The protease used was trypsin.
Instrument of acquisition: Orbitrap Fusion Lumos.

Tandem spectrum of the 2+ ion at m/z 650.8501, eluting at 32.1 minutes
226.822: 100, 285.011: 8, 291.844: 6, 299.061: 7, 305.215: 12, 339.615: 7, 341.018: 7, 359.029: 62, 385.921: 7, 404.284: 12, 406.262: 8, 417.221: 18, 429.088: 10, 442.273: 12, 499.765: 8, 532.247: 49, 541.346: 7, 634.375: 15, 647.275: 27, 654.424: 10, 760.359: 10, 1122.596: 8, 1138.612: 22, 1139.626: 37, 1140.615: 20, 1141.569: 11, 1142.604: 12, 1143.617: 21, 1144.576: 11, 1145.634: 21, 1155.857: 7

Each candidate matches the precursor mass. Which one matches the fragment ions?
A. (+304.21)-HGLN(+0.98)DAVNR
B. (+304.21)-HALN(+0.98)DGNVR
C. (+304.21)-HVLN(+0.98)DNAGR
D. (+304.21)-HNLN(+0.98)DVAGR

Candidate C: (+304.21)-HVLN(+0.98)DNAGR.

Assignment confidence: very strong, 99%
Peak labels:
- y5, 532.25
- y6, 647.28
- y4, 417.22
- b1, 442.27
- whole tag, 305.22
- b3, 654.42
- y7, 760.36
- b6 2+, 499.77
- b2, 541.35